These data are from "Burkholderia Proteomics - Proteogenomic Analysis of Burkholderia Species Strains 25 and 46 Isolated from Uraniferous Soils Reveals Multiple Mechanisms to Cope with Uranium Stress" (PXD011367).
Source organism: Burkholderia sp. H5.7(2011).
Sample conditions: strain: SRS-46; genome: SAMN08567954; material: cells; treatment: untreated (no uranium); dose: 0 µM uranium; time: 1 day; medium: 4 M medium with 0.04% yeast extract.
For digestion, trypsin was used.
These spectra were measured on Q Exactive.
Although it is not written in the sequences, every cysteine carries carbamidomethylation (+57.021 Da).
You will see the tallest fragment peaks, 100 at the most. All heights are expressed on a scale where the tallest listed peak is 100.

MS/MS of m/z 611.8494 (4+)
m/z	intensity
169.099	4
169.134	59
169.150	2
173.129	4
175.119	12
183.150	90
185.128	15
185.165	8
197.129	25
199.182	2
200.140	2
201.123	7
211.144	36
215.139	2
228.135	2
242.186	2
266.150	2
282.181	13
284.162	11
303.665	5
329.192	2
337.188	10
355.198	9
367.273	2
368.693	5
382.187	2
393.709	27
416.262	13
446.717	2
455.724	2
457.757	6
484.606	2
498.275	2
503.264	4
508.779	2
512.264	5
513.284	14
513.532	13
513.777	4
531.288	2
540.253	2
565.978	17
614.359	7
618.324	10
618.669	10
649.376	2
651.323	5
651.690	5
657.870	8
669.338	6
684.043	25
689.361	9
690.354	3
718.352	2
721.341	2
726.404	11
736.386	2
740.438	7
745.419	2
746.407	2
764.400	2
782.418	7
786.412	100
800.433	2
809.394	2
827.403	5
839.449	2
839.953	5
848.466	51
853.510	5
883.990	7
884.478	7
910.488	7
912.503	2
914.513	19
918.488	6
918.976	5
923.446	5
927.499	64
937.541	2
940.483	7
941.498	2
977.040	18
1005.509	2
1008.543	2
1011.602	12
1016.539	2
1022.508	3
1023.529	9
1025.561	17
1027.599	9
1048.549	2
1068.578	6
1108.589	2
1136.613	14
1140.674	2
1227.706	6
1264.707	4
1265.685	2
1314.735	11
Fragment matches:
  786.412 y7
  183.150 LP-CO internal
  927.499 y17^2+
  169.134 PV-CO internal
  848.466 y15^2+
  211.144 LP internal
  393.709 y7^2+
  197.129 PV internal
  684.043 y19^3+
  914.513 y8
  977.040 y18^2+
  565.978 y15^3+
  1025.561 y19^2+
  185.128 b2
  513.284 y4-H2O
  282.181 b3
  416.262 y3
  175.119 y1
  284.162 PVS internal
  726.404 y13^2+
  1314.735 y12
  618.324 y5
  618.669 y17^3+
  1027.599 y9
  689.361 y6
  355.198 PVSA internal
  657.870 y12^2+
  883.990 y16^2+
  614.359 y11^2+
  201.123 SL internal
  918.488 y17-H2O^2+
  1227.706 y11
  669.338 PFHSSL internal
  457.757 y8^2+
  839.953 y15-NH3^2+
  918.976 y17-NH3^2+
  651.690 y18^3+
  173.129 SL-CO internal
  169.099 AP internal
  266.150 y4^2+
  382.187 PFH internal
  839.449 y15-H2O^2+
  1140.674 y10
  242.186 LK internal
  484.606 y13^3+
  531.288 y4
Peptide call: ALPLPVSAPFHSSLLKPASDQLR
Reliability: 0.99
PTMs: none
Molecular formula: C112H182N30O31
Monoisotopic mass: 2443.3587 Da
Precursor mass error: +4.0 ppm
Explained intensity: 78%
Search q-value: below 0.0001
Stretches of unproven order: A1-L2, P9-F10, Q21-L22